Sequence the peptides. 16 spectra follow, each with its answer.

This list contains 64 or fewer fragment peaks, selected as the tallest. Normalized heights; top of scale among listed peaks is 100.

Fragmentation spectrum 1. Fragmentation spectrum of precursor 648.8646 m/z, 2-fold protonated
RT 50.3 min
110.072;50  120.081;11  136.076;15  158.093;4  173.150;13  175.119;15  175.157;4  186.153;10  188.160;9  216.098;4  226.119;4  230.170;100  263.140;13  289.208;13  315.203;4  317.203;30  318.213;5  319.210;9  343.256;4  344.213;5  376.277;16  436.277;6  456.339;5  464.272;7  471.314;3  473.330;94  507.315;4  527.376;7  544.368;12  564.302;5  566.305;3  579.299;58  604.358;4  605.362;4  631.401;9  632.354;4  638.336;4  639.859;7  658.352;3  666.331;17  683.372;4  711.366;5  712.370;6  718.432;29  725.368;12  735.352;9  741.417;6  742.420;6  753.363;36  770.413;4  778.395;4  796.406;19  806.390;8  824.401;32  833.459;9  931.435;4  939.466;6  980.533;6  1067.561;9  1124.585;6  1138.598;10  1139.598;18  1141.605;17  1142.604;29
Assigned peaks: 120.081 [immonium F]; 230.170 [whole tag]; 289.208 [a1+]; 317.203 [b1+]; 376.277 [y1+]; 436.277 [a2+]; 464.272 [b2+]; 473.330 [y2+]; 544.368 [y3+]; 579.299 [b3+]; 631.401 [y4+]; 638.336 [a4+]; 639.859 [parent-H2O++]; 666.331 [b4+]; 718.432 [y5+]; 725.368 [a5+]; 735.352 [b5-H2O+]; 753.363 [b5+]; 796.406 [a6+]; 806.390 [b6-H2O+]; 824.401 [b6+]; 833.459 [y6+]; 980.533 [y7+]
Sequence: (+229.16)-SFDSSAPK(+229.16)
How sure: firm
Mass error: +1.5 ppm
Share of listed intensity explained: 61%
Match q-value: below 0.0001
Residues the ladder does not order: none

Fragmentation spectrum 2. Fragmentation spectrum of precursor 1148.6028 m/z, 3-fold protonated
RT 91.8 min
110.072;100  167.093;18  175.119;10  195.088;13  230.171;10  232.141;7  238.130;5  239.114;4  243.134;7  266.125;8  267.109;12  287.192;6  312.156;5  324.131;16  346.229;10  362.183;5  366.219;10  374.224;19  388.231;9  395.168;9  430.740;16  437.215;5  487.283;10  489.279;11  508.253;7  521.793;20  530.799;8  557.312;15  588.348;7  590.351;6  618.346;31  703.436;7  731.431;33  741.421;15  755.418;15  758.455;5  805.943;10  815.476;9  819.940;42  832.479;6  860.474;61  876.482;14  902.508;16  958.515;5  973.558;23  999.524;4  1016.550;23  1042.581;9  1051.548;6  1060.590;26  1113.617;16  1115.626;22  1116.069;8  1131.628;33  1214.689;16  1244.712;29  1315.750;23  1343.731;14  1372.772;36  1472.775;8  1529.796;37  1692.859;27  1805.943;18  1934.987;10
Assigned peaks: 110.072 [immonium H]; 167.093 [GH-CO internal]; 175.119 [y1+]; 195.088 [GH internal]; 230.171 [whole tag]; 232.141 [y2+]; 239.114 [HE-CO internal]; 243.134 [LE internal]; 266.125 [AGH internal]; 267.109 [HE internal]; 287.192 [b1+]; 324.131 [GHE internal]; 346.229 [a2+]; 374.224 [b2+]; 388.231 [y4+]; 395.168 [AGHE internal]; 437.215 [GHEL internal]; 489.279 [y5+]; 588.348 [y6+]; 590.351 [a4+]; 618.346 [b4+]; 703.436 [a5+]; 731.431 [b5+]; 741.421 [y8-NH3+]; 755.418 [b13++]; 758.455 [y8+]; 815.476 [y9+]; 819.940 [b14++]; 832.479 [a6+]; 860.474 [b6+]; 876.482 [b15++]; 902.508 [y10+]; 973.558 [b7+]; 999.524 [y11-NH3+]; 1016.550 [y11+]; 1042.581 [b8-H2O+]; 1060.590 [b8+]; 1113.617 [b9-H2O+]; 1115.626 [y12+]; 1131.628 [b9+]; 1214.689 [y13+]; 1244.712 [b10+]; 1315.750 [b11+]; 1343.731 [y14+]; 1372.772 [b12+]; 1472.775 [y15+]; 1529.796 [y16+]; 1692.859 [y17+]; 1805.943 [y18+]; 1934.987 [y19+]
Sequence: (+229.16)-GSPFLELSALAGHELYGEEVVNSGGIVTGVGR
How sure: firm
Mass error: -2.0 ppm
Share of listed intensity explained: 88%
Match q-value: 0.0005
Residues the ladder does not order: P3-F4, G25-I26, G29-V30

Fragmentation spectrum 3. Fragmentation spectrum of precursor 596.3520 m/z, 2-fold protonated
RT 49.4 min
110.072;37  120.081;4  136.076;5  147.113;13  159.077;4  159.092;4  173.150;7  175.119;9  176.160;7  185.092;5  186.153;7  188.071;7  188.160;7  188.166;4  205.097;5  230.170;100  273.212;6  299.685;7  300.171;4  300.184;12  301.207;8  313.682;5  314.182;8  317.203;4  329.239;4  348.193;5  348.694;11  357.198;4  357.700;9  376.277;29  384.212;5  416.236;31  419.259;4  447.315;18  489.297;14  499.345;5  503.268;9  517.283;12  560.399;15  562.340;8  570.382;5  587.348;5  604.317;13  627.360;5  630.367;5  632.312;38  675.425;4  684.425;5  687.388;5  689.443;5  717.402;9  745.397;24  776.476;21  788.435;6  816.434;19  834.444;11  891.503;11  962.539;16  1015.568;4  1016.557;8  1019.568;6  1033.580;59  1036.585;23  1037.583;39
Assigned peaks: 230.170 [whole tag]; 317.203 [b1+]; 376.277 [y1+]; 517.283 [b3+]; 562.340 [y3+]; 587.348 [parent-H2O++]; 630.367 [b4+]; 675.425 [y4+]; 687.388 [b5+]; 788.435 [a6+]; 816.434 [b6+]
Sequence: (+229.16)-SAELGEK(+229.16)
How sure: good
Mass error: -1.5 ppm
Share of listed intensity explained: 25%
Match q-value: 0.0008
Residues the ladder does not order: A2-E3

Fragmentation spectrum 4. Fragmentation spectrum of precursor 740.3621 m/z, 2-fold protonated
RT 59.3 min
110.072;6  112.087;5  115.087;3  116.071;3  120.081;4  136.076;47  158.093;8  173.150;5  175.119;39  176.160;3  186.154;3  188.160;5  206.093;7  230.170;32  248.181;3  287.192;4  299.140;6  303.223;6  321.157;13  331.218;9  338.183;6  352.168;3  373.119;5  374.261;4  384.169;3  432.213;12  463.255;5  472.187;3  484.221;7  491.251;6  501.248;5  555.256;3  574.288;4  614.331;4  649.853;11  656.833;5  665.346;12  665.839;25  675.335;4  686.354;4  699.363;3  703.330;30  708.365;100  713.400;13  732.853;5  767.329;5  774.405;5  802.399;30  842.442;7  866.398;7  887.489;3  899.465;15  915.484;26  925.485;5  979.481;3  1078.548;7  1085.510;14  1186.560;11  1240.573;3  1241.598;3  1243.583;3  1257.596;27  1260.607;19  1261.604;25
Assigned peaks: 112.087 [immonium R-NH3]; 136.076 [immonium Y]; 158.093 [y1-NH3+]; 175.119 [y1+]; 230.170 [whole tag]; 303.223 [a1+]; 321.157 [y2-NH3+]; 331.218 [b1+]; 338.183 [y2+]; 463.255 [a2+]; 484.221 [y3-NH3+]; 491.251 [b2+]; 501.248 [y3+]; 574.288 [b3-CH4SO+]; 614.331 [y4+]; 703.330 [b4-CH4SO+]; 708.365 [parent-CH4SO++]; 713.400 [y5+]; 767.329 [b4+]; 802.399 [b5-CH4SO+]; 842.442 [y6+]; 866.398 [b5+]; 915.484 [b6-CH4SO+]; 925.485 [y7-CH4SO+]; 979.481 [b6+]; 1078.548 [b7-CH4SO+]; 1085.510 [y8-CH4SO+]
Sequence: (+229.16)-TC(+57.02)M(+15.99)EVLYYR
How sure: firm
Mass error: -0.3 ppm
Share of listed intensity explained: 62%
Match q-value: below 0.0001
Residues the ladder does not order: none

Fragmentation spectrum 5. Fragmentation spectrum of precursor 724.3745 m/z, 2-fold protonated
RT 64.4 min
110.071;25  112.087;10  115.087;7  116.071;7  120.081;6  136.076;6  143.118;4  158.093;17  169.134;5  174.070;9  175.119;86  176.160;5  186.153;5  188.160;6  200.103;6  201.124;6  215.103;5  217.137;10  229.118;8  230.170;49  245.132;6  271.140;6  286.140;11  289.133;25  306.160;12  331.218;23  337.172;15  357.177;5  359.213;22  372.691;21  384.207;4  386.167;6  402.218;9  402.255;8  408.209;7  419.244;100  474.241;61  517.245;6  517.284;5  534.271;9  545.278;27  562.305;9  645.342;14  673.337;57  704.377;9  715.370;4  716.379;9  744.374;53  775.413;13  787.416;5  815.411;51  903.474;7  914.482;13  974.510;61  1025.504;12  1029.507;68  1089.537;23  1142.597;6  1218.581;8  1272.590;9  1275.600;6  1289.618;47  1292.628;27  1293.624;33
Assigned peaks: 112.087 [immonium R-NH3]; 158.093 [y1-NH3+]; 175.119 [y1+]; 200.103 [AQ internal]; 201.124 [DL-CO internal]; 215.103 [VD internal]; 217.137 [LM-CO internal]; 229.118 [DL internal]; 230.170 [whole tag]; 245.132 [LM internal]; 271.140 [AQA internal]; 286.140 [AVD internal]; 289.133 [y2-NH3+]; 306.160 [y2+]; 331.218 [a1+]; 357.177 [AAVD internal]; 359.213 [b1+]; 386.167 [DAQA internal]; 402.218 [y3-NH3+]; 419.244 [y3+]; 474.241 [b2+]; 517.245 [y4-NH3+]; 517.284 [a3+]; 534.271 [y4+]; 545.278 [b3+]; 645.342 [a4+]; 673.337 [b4+]; 704.377 [y6+]; 715.370 [parent-H2O++]; 716.379 [a5+]; 744.374 [b5+]; 775.413 [y7+]; 787.416 [a6+]; 815.411 [b6+]; 903.474 [y8+]; 914.482 [b7+]; 974.510 [y9+]; 1029.507 [b8+]; 1089.537 [y10+]; 1142.597 [b9+]
Sequence: (+229.16)-EDAQAAVDLMR
How sure: firm
Mass error: +0.3 ppm
Share of listed intensity explained: 76%
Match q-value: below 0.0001
Residues the ladder does not order: none

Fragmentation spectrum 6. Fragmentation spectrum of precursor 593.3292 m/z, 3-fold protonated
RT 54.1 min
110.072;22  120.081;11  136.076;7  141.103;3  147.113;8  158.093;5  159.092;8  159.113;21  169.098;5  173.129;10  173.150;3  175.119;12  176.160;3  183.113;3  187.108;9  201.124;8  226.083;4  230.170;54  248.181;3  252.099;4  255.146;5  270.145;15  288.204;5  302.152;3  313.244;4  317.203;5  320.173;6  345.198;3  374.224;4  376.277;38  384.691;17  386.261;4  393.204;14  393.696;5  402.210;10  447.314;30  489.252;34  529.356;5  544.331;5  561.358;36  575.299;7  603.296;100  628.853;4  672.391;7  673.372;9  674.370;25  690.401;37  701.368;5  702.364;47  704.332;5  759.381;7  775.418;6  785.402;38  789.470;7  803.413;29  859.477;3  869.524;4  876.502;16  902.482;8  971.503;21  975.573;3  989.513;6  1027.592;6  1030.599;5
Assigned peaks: 159.113 [VS-CO internal]; 169.098 [VS-H2O internal]; 173.129 [VT-CO internal]; 183.113 [VT-H2O internal]; 187.108 [VS internal]; 201.124 [VT internal]; 230.170 [whole tag]; 317.203 [b1+]; 374.224 [b2+]; 376.277 [y1+]; 447.314 [y2+]; 489.252 [b3+]; 544.331 [y3-NH3+]; 561.358 [y3+]; 575.299 [a4+]; 603.296 [b4+]; 672.391 [y4-H2O+]; 673.372 [y4-NH3+]; 674.370 [a5+]; 690.401 [y4+]; 702.364 [b5+]; 775.418 [a6+]; 785.402 [b6-H2O+]; 789.470 [y5+]; 803.413 [b6+]; 859.477 [y6-NH3+]; 876.502 [y6+]; 902.482 [b7+]; 971.503 [b8-H2O+]; 975.573 [y7+]; 989.513 [b8+]
Sequence: (+229.16)-SGDNVTVSVENAK(+229.16)
How sure: firm
Mass error: +1.9 ppm
Share of listed intensity explained: 73%
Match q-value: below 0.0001
Residues the ladder does not order: none

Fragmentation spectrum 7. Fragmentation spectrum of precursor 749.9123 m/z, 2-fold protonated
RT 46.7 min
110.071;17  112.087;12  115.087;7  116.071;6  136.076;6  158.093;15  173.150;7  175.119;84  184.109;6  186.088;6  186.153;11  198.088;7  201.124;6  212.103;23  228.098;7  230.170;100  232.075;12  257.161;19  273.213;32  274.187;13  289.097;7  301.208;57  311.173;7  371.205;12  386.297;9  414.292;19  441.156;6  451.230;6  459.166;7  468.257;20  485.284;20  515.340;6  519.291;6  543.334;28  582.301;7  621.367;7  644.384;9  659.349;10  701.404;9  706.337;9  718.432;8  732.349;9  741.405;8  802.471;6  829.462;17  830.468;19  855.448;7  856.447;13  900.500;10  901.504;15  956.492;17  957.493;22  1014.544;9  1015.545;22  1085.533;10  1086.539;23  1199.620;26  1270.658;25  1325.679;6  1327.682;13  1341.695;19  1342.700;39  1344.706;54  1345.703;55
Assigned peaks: 112.087 [immonium R-NH3]; 158.093 [y1-NH3+]; 175.119 [y1+]; 230.170 [whole tag]; 257.161 [y2-NH3+]; 273.213 [a1+]; 274.187 [y2+]; 301.208 [b1+]; 311.173 [PNV internal]; 371.205 [y3-NH3+]; 386.297 [a2+]; 414.292 [b2+]; 468.257 [y4-NH3+]; 485.284 [y4+]; 515.340 [a3+]; 543.334 [b3+]; 582.301 [y5-NH3+]; 644.384 [b4+]; 701.404 [b5+]; 741.405 [parent-NH3++]; 829.462 [b6+]; 855.448 [y8+]; 900.500 [b7+]; 956.492 [y9+]; 1014.544 [b8+]; 1085.533 [y10+]
Sequence: (+229.16)-AIETGQANPNVR
How sure: firm
Mass error: -0.1 ppm
Share of listed intensity explained: 50%
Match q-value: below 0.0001
Residues the ladder does not order: P9-N10

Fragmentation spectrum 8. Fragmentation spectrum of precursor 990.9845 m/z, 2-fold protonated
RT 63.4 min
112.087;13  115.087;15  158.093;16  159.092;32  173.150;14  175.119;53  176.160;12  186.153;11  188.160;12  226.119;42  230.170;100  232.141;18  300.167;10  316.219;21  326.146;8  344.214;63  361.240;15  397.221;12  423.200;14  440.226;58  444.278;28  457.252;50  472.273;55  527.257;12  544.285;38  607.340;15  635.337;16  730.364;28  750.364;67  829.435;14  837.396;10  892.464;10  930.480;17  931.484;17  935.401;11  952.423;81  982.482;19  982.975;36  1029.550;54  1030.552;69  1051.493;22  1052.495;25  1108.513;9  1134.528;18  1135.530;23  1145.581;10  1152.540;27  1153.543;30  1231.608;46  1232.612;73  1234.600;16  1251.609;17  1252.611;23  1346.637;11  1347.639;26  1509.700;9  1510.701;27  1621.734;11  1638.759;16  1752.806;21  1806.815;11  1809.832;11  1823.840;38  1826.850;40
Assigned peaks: 112.087 [immonium R-NH3]; 158.093 [y1-NH3+]; 159.092 [immonium W]; 175.119 [y1+]; 226.119 [PQ internal]; 230.170 [whole tag]; 232.141 [y2+]; 316.219 [a1+]; 344.214 [b1+]; 440.226 [y4-NH3+]; 444.278 [a2+]; 457.252 [y4+]; 472.273 [b2+]; 527.257 [y5-NH3+]; 544.285 [y5+]; 607.340 [a3+]; 635.337 [b3+]; 730.364 [y6+]; 750.364 [b4+]; 829.435 [y7+]; 837.396 [b5+]; 930.480 [y8+]; 931.484 [y8+ M+1]; 935.401 [b6-NH3+]; 952.423 [b6+]; 982.482 [parent-NH3++]; 982.975 [parent-NH3++ M+1]; 1029.550 [y9+]; 1030.552 [y9+ M+1]; 1051.493 [b7+]; 1052.495 [b7+ M+1]; 1134.528 [b8-H2O+]; 1135.530 [b8-H2O+ M+1]; 1152.540 [b8+]; 1153.543 [b8+ M+1]; 1231.608 [y11+]; 1251.609 [b9+]; 1252.611 [b9+ M+1]; 1346.637 [y12+]; 1509.700 [y13+]
Sequence: (+229.16)-NQYDSDVTVWSPQGR
How sure: firm
Mass error: +0.2 ppm
Share of listed intensity explained: 75%
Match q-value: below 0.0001
Residues the ladder does not order: P12-Q13

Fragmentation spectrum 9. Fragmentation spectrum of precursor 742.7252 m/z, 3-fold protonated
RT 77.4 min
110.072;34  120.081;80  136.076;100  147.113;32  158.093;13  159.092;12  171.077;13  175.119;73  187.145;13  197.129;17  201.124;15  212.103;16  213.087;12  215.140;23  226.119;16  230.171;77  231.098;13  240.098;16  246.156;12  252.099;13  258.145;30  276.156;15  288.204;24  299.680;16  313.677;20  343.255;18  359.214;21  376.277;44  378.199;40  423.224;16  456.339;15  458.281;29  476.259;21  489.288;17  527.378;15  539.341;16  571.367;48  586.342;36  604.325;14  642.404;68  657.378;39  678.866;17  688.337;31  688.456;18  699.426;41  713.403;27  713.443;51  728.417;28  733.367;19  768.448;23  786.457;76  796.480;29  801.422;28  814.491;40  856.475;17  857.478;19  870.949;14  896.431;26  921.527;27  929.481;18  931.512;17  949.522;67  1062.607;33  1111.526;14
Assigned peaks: 136.076 [immonium Y]; 158.093 [y1-NH3+]; 175.119 [y1+]; 230.171 [whole tag]; 246.156 [y2+]; 359.214 [b1+]; 458.281 [b2+]; 571.367 [b3+]; 604.325 [y5+]; 642.404 [b4+]; 713.443 [b5+]; 733.367 [y6+]; 796.480 [b6-H2O+]; 814.491 [b6+]; 896.431 [y7+]; 1111.526 [y9+]
Sequence: (+229.16)-EVLAATLSTSQYENLMAR
How sure: firm
Mass error: -1.2 ppm
Share of listed intensity explained: 34%
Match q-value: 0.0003
Residues the ladder does not order: L7-T9, S10-Q11, N14-M16

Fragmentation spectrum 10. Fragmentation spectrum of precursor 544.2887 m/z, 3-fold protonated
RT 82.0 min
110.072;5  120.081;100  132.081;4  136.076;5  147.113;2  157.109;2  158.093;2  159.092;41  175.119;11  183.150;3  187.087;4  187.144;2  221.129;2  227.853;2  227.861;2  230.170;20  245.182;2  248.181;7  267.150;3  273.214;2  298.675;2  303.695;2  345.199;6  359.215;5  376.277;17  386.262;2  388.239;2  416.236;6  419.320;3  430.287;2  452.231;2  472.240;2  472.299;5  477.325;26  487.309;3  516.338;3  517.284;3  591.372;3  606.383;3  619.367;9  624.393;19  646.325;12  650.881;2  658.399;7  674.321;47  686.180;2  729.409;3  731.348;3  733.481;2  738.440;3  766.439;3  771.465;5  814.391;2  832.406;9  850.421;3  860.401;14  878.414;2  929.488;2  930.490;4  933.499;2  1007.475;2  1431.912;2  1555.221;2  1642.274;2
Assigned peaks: 120.081 [immonium F]; 159.092 [immonium W]; 230.170 [whole tag]; 303.695 [y3-H2O++]; 345.199 [b1+]; 376.277 [y1+]; 388.239 [a2+]; 416.236 [b2+]; 477.325 [y2+]; 517.284 [a3+]; 606.383 [y3-H2O+]; 624.393 [y3+]; 646.325 [a4+]; 674.321 [b4+]; 771.465 [y4+]; 832.406 [a5+]; 860.401 [b5+]; 1007.475 [b6+]
Sequence: (+229.16)-DAEEWFFTK(+229.16)
How sure: firm
Mass error: -0.1 ppm
Share of listed intensity explained: 70%
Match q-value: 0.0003
Residues the ladder does not order: none

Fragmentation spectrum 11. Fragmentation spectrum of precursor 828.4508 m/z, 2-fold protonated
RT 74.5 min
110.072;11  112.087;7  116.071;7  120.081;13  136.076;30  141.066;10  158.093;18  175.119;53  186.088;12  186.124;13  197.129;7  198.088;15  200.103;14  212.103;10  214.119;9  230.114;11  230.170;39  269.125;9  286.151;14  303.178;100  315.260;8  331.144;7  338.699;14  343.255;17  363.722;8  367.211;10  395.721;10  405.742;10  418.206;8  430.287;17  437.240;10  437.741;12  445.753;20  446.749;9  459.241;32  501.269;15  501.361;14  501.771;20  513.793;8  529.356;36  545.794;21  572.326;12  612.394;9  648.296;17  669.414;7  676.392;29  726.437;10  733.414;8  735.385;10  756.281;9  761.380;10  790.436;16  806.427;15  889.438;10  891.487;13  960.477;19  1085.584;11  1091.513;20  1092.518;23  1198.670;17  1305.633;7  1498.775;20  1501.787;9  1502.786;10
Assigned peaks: 112.087 [immonium R-NH3]; 136.076 [immonium Y]; 158.093 [y1-NH3+]; 175.119 [y1+]; 230.170 [whole tag]; 459.241 [b2+]; 572.326 [b3+]; 735.385 [b4+]; 806.427 [b5+]
Sequence: (+229.16)-NDIYALTAYNLR
How sure: good
Mass error: -0.7 ppm
Share of listed intensity explained: 21%
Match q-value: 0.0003
Residues the ladder does not order: N1-D2, L6-L11

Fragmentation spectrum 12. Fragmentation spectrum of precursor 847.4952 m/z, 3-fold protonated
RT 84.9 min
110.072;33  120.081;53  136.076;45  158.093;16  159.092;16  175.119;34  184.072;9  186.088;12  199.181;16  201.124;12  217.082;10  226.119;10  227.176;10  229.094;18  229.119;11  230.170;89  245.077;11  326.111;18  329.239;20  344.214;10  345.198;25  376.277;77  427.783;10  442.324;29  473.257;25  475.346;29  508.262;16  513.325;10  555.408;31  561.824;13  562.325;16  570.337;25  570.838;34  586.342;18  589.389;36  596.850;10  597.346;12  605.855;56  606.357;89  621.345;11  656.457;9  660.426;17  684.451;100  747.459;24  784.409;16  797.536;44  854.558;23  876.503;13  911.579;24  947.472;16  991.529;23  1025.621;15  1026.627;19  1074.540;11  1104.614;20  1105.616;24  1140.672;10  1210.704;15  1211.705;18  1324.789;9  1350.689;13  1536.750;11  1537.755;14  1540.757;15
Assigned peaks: 229.094 [GGN internal]; 230.170 [whole tag]; 329.239 [b1+]; 376.277 [y1+]; 442.324 [b2+]; 475.346 [y2+]; 555.408 [b3+]; 589.389 [y3+]; 656.457 [a4+]; 660.426 [y4+]; 684.451 [b4+]; 747.459 [y5+]; 797.536 [b5+]; 854.558 [b6+]; 876.503 [y6+]; 911.579 [b7+]; 991.529 [y7+]; 1025.621 [b8+]; 1104.614 [y8+]; 1105.616 [y8+ M+1]; 1210.704 [b10+]; 1211.705 [b10+ M+1]
Sequence: (+229.16)-VILELGGNNALIIDESANVK(+229.16)
How sure: firm
Mass error: +0.4 ppm
Share of listed intensity explained: 46%
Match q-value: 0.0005
Residues the ladder does not order: N9-A10

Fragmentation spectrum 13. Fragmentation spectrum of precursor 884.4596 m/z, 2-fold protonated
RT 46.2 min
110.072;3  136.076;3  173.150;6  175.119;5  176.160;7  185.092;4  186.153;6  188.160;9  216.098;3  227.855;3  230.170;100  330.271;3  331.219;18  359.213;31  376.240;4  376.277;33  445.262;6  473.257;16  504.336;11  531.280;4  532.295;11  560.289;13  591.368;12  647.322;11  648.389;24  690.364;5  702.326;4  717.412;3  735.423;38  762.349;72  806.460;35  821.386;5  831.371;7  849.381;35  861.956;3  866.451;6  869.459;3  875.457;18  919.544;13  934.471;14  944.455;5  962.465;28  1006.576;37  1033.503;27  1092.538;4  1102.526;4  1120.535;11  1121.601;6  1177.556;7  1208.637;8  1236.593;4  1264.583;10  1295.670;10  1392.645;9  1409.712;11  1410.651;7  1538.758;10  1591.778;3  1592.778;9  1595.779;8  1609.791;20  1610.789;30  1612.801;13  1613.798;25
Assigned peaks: 216.098 [SQ internal]; 230.170 [whole tag]; 331.219 [a1+]; 359.213 [b1+]; 376.277 [y1+]; 445.262 [a2+]; 473.257 [b2+]; 504.336 [y2+]; 532.295 [a3+]; 560.289 [b3+]; 591.368 [y3+]; 647.322 [b4+]; 648.389 [y4+]; 717.412 [y5-H2O+]; 735.423 [y5+]; 762.349 [b5+]; 806.460 [y6+]; 821.386 [a6+]; 831.371 [b6-H2O+]; 849.381 [b6+]; 875.457 [parent-H2O++]; 919.544 [y7+]; 934.471 [a7+]; 944.455 [b7-H2O+]; 962.465 [b7+]; 1006.576 [y8+]; 1033.503 [b8+]; 1092.538 [a9+]; 1102.526 [b9-H2O+]; 1120.535 [b9+]; 1121.601 [y9+]; 1177.556 [b10+]; 1208.637 [y10+]; 1236.593 [a11+]; 1264.583 [b11+]; 1295.670 [y11+]; 1392.645 [b12+]; 1409.712 [y12+]
Sequence: (+229.16)-ENSSDSLASGSQK(+229.16)
How sure: firm
Mass error: -0.3 ppm
Share of listed intensity explained: 78%
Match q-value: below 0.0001
Residues the ladder does not order: none

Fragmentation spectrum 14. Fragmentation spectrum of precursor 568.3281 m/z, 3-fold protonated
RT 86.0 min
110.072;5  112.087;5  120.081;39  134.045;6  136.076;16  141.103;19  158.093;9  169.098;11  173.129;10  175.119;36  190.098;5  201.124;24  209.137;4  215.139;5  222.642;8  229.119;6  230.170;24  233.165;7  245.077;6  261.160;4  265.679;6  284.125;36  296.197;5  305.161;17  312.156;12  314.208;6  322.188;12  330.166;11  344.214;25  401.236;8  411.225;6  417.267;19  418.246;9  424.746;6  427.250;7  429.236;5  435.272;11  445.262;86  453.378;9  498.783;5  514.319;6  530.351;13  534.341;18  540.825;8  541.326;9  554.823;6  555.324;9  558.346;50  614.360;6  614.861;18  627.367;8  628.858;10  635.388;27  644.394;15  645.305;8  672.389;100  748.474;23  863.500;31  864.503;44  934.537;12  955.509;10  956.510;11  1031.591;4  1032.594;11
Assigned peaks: 112.087 [immonium R-NH3]; 120.081 [immonium F]; 141.103 [PA-CO internal]; 158.093 [y1-NH3+]; 169.098 [PA internal]; 173.129 [TV-CO internal]; 175.119 [y1+]; 201.124 [TV internal]; 215.139 [TL internal]; 229.119 [DI internal]; 230.170 [whole tag]; 233.165 [LF-CO internal]; 261.160 [LF internal]; 284.125 [PAD internal]; 296.197 [ITV-H2O internal]; 305.161 [y2-NH3+]; 312.156 [DIT-H2O internal]; 314.208 [ITV internal]; 322.188 [y2+]; 330.166 [DIT internal]; 344.214 [b1+]; 417.267 [a2+]; 418.246 [y3-NH3+]; 427.250 [b2-H2O+]; 429.236 [DITV internal]; 435.272 [y3+]; 445.262 [b2+]; 530.351 [a3+]; 534.341 [y4+]; 558.346 [b3+]; 635.388 [y5+]; 644.394 [a4+]; 672.389 [b4+]; 748.474 [y6+]; 863.500 [y7+]; 934.537 [y8+]; 955.509 [b7+]; 956.510 [b7+ M+1]; 1031.591 [y9+]
Sequence: (+229.16)-NTLNPADITVLFR
How sure: firm
Mass error: +0.5 ppm
Share of listed intensity explained: 77%
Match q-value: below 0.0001
Residues the ladder does not order: none

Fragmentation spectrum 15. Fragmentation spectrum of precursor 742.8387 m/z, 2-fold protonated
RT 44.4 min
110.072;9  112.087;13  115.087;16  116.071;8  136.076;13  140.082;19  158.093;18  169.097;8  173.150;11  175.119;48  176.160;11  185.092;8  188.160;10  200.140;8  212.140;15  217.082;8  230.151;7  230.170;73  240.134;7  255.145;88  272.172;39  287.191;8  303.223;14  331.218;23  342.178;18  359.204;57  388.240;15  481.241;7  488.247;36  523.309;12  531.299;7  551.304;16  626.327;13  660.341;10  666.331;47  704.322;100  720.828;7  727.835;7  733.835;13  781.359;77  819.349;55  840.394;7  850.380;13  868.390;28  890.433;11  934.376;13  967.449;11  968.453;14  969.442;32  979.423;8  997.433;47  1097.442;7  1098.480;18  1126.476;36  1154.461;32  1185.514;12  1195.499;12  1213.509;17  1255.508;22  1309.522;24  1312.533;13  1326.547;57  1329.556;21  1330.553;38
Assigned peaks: 112.087 [immonium R-NH3]; 136.076 [immonium Y]; 158.093 [y1-NH3+]; 175.119 [y1+]; 185.092 [SP internal]; 217.082 [SE internal]; 230.170 [whole tag]; 255.145 [y2-NH3+]; 272.172 [y2+]; 303.223 [a1+]; 331.218 [b1+]; 342.178 [y3-NH3+]; 359.204 [y3+]; 388.240 [b2+]; 488.247 [y4+]; 523.309 [a3+]; 551.304 [b3+]; 666.331 [b4+]; 704.322 [y6+]; 733.835 [parent-H2O++]; 781.359 [b5+]; 819.349 [y7+]; 840.394 [a6+]; 850.380 [b6-H2O+]; 868.390 [b6+]; 934.376 [y8+]; 969.442 [a7+]; 979.423 [b7-H2O+]; 997.433 [b7+]; 1097.442 [y9+]; 1098.480 [a8+]; 1126.476 [b8+]; 1154.461 [y10+]; 1185.514 [a9+]; 1195.499 [b9-H2O+]; 1213.509 [b9+]
Sequence: (+229.16)-TGYDDSEESPR
How sure: firm
Mass error: -0.1 ppm
Share of listed intensity explained: 73%
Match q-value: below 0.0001
Residues the ladder does not order: none

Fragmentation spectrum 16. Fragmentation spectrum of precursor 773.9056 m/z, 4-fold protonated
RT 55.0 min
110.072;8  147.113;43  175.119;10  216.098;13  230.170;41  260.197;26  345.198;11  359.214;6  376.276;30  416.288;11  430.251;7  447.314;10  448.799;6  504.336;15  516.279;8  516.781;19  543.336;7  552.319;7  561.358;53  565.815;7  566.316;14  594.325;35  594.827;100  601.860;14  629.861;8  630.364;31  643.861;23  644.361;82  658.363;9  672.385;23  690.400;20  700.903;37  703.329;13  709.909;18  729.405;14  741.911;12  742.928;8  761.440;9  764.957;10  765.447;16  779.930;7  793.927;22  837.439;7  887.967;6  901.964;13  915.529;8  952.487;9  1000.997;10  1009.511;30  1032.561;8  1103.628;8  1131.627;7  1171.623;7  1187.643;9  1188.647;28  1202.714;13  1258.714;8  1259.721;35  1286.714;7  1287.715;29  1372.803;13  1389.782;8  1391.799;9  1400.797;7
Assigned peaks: 230.170 [whole tag]; 359.214 [b1+]; 376.276 [y1+]; 430.251 [b2+]; 447.314 [y2+]; 504.336 [y3+]; 543.336 [b3+]; 561.358 [y4+]; 630.364 [a4+]; 658.363 [b4+]; 672.385 [b8++]; 690.400 [y5+]; 729.405 [b9++]; 761.440 [y6+]; 793.927 [b10++]; 837.439 [b11++]; 901.964 [b12++]; 952.487 [b13++]; 1000.997 [b14-NH3++]; 1009.511 [b14++]; 1171.623 [y10-H2O+]
Sequence: (+229.16)-EAIDDVNK(+229.16)NESETNVTNAEGGAK(+229.16)
How sure: firm
Mass error: +1.8 ppm
Share of listed intensity explained: 33%
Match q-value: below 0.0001
Residues the ladder does not order: D5-K8, V15-N17

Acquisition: Organism(s): Drosophila melanogaster. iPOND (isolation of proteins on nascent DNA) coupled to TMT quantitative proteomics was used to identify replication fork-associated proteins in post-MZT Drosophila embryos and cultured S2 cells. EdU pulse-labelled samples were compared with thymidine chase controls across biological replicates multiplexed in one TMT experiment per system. The sample: extract: iPOND streptavidin pull-down of EdU-labelled nascent chromatin; multiplexed conditions: EdU pulse and thymidine chase replicates. Digestion protease: trypsin. Which fragmentation method? HCD.